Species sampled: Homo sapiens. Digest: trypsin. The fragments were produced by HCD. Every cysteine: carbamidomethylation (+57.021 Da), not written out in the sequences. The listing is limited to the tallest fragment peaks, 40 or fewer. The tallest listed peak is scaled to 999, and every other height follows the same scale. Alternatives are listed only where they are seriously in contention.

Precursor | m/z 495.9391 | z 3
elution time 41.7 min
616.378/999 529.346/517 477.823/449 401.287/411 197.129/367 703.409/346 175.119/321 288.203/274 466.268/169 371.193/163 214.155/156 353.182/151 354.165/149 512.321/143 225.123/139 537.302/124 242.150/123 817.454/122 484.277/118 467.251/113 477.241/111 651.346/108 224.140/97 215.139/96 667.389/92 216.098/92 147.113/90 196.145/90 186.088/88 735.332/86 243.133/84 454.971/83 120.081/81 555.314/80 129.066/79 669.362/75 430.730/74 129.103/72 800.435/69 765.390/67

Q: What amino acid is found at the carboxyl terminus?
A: Arginine, i.e. R.

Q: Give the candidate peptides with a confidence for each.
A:
1. QLEIANNSSQILR [0.99]

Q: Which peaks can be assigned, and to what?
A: 175.12 is y1 | 288.20 is y2 | 401.29 is y3 | 529.35 is y4 | 616.38 is y5 | 703.41 is y6 | 817.45 is y7 | 242.15 is b2 | 371.19 is b3 | 484.28 is b4 | 555.31 is b5 | 669.36 is b6 | 512.32 is y4-NH3 | 224.14 is b2-H2O | 225.12 is b2-NH3 | 353.18 is b3-H2O | 354.17 is b3-NH3 | 466.27 is b4-H2O | 467.25 is b4-NH3 | 537.30 is b5-H2O | 651.35 is b6-H2O | 765.39 is b7-H2O | 214.16 is a2 | 186.09 is int. AN | 215.14 is int. LE-CO | 216.10 is int. SQ | 243.13 is int. LE

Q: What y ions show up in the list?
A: y1, y2, y3, y4, y5, y6 and y7.